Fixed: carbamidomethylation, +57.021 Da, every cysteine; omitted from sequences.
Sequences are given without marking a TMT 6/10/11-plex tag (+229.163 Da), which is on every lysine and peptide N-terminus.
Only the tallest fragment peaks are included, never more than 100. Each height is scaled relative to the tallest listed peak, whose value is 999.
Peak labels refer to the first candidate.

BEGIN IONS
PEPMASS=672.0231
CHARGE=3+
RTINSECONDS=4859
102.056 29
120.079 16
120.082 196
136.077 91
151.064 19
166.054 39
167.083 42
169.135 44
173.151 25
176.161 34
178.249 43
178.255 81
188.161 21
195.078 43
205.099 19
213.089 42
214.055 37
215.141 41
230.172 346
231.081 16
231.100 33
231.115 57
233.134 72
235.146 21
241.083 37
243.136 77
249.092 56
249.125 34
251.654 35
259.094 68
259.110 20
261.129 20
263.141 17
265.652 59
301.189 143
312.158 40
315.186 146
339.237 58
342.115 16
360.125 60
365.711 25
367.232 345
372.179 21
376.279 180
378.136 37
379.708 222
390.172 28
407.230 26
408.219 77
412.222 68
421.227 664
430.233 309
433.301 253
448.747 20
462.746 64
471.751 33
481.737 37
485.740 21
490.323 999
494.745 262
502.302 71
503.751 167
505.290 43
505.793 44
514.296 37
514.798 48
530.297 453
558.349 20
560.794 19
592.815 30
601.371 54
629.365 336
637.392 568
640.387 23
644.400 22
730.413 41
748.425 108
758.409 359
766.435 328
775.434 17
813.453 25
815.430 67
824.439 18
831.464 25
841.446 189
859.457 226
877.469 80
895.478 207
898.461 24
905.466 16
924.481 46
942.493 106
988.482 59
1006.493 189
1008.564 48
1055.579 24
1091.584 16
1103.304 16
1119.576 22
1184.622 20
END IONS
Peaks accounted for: 490.323 y3 | 421.227 b5-H2O^2 | 637.392 y4 | 530.297 b2 | 758.409 b4 | 230.172 intact tag | 367.232 b1 | 629.365 b3 | 766.435 y5 | 430.233 b5^2 | 494.745 b6-H2O^2 | 433.301 y2 | 859.457 b5 | 379.708 b4^2 | 895.478 y6 | 120.082 imm(F) | 841.446 b5-H2O | 1006.493 b6 | 376.279 y1 | 503.751 b6^2 | 315.186 b3^2 | 748.425 y5-H2O | 942.493 b6-CH4SO | 136.077 imm(Y) | 877.469 y6-H2O | 243.136 int. IE | 233.134 int. M(+15.99)I-CO | 502.302 a2 | 259.094 int. EE | 360.125 int. ETM(+15.99)-H2O | 265.652 b2^2 | 988.482 b6-H2O | 339.237 a1 | 249.092 int. TM(+15.99) | 601.371 a3 | 1008.564 y7 | 213.089 int. ET-H2O | 730.413 a4 | 215.141 int. IE-CO | 241.083 int. EE-H2O | 378.136 int. ETM(+15.99) | 231.100 int. ET | 102.056 imm(E) | 390.172 int. M(+15.99)IE | 831.464 a5 | 1055.579 b7-CH4SO | 1119.576 b7 | 235.146 int. YV-CO | 372.179 int. IEE | 261.129 int. M(+15.99)I | 1184.622 b8-CH4SO | 205.099 int. FG | 263.141 int. YV | 1091.584 a7 | 231.081 int. TM(+15.99)-H2O
Sequences that fit:
  HYVETM(+15.99)IEEFGGK, probability 99%
Modifications: oxidation on M6; Calculated monoisotopic mass: 2013.0283 Da; Cleavages seen: 12 of 12; Species: Desulfitobacterium hafniense; Observed mass: 2013.047 Da; Stretches of unproven order: none

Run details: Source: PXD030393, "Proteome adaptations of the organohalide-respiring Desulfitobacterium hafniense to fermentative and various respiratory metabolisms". The biological material was derived from Desulfitobacterium hafniense DCB-2. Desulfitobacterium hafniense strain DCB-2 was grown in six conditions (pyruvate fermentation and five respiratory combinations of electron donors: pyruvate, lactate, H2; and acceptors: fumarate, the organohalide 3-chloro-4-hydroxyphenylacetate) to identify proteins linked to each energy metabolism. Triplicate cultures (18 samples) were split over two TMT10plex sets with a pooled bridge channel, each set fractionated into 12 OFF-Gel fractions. Sample conditions: strain: DCB-2; material: cells; extract: OFF-Gel peptide fraction; fraction: 03. The protease used was trypsin. Fragment spectra were generated by HCD and measured on Orbitrap Fusion Lumos.